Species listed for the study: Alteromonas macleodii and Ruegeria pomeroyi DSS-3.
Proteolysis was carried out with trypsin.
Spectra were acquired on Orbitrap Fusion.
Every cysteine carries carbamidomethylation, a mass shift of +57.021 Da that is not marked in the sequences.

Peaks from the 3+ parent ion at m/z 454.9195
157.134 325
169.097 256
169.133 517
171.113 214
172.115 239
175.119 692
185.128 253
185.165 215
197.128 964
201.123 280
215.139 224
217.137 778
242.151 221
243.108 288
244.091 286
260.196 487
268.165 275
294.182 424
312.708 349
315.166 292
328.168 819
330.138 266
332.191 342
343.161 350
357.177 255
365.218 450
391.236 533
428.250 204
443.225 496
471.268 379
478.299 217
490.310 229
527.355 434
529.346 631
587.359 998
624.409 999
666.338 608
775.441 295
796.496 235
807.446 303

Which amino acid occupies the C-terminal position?
K = lysine.

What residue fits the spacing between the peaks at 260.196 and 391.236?
Spacing 131.040 -> methionine (M), residue mass 131.040.

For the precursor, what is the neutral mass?
The neutral mass is 1361.737 Da, from (m/z − 1.00728) × 3.

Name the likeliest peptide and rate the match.
ISNQIGYPVMIK (almost certain)

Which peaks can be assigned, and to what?
260.20 y2, 391.24 y3, 490.31 y4, 587.36 y5, 294.18 y5^2, 807.45 y7, 201.12 b2, 315.17 b3, 443.23 b4, 328.17 int. PVM, 330.14 int. SNQ
Likely interfering peptide: IGADVITAPPAVIK (3+, m/z 455.61): 171.11 b2, 242.15 b3, 357.18 b4, 527.36 y5, 624.41 y6, 796.50 y8